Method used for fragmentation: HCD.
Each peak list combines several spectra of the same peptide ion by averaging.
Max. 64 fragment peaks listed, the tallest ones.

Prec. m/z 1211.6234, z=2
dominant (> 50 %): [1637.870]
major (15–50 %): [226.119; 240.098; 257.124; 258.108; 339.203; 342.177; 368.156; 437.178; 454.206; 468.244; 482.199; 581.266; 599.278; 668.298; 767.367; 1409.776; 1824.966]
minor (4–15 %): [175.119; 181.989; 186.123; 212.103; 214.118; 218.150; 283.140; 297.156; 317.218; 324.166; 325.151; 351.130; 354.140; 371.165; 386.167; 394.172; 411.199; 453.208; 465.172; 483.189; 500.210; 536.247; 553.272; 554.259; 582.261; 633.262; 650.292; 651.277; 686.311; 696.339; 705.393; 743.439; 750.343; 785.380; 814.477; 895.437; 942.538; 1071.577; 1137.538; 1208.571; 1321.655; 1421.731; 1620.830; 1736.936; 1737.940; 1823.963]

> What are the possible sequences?
1. EQQNVSVPMPQLEQANQALVAK, high, 99%

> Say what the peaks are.
218.150 is y2, 317.218 is y3, 743.439 is y7, 814.477 is y8, 942.538 is y9, 1071.577 is y10, 1409.776 is y13, 705.393 is y13(2+), 1637.870 is y15, 1736.936 is y16, 1823.963 is y17, 258.108 is b2, 386.167 is b3, 500.210 is b4, 599.278 is b5, 686.311 is b6, 785.380 is b7, 1620.830 is y15-NH3, 240.098 is b2-H2O, 368.156 is b3-H2O, 482.199 is b4-H2O, 581.266 is b5-H2O, 668.298 is b6-H2O, 767.367 is b7-H2O, 186.123 is int. NV-CO, 214.118 is int. NV, 226.119 is int. PQ, 257.124 is int. QQ, 339.203 is int. PQL, 342.177 is int. QNV, 371.165 is int. QQN, 454.206 is int. PMPQ, 468.244 is int. PQLE, 696.339 is int. PMPQLE, 582.261 is b5-H2O M+1, 1737.940 is y16 M+1, 1824.966 is y17 M+1

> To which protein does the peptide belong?
Penicillin-binding protein 1A (mrcA, P02918), residues 643 to 664.